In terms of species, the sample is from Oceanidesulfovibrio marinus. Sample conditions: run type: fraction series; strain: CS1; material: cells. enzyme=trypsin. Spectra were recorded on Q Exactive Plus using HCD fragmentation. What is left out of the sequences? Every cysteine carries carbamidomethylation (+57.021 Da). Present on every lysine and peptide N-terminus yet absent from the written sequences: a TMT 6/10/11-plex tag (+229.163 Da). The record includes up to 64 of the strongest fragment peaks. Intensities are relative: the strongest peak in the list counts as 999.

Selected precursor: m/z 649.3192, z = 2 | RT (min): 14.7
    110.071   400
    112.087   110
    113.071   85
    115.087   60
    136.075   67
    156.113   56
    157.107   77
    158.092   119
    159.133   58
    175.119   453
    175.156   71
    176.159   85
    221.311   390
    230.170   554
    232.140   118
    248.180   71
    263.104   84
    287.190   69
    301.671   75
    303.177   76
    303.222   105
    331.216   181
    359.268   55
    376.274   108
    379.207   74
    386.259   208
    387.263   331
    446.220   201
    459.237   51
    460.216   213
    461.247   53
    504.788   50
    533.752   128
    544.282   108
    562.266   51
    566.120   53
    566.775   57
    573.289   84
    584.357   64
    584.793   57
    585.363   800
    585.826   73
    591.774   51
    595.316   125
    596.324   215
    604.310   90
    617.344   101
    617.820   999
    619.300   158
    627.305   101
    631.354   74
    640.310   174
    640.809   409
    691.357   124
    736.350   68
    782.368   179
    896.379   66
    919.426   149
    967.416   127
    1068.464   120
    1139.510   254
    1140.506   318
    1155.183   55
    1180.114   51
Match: TACYGHFGR (secure)
Mods: only the fixed ones; Formula: C54[13C]4H85N16[15N]O15S; Theoretical neutral mass: 1296.6236 Da; Error: +0.2 ppm; Matched intensity: 38%; Bonds covered: 8 of 8; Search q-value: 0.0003; Species: Oceanidesulfovibrio marinus; Precursor neutral mass: 1296.624 Da; Order not shown by the fragments: none
Fragment ions: 175.119 [y1], 232.140 [y2], 379.207 [y3], 573.289 [y5], 736.350 [y6], 896.379 [y7], 967.416 [y8], 331.216 [b1], 782.368 [b5], 919.426 [b6], 460.216 [b6++], 533.752 [b7++], 562.266 [b8++], 157.107 [y1-H2O], 158.092 [y1-NH3], 303.222 [a1], 640.310 [prec-H2O++], 640.809 [prec-NH3++], 110.071 [immonium H], 112.087 [immonium R-NH3], 136.075 [immonium Y], 230.170 [intact tag]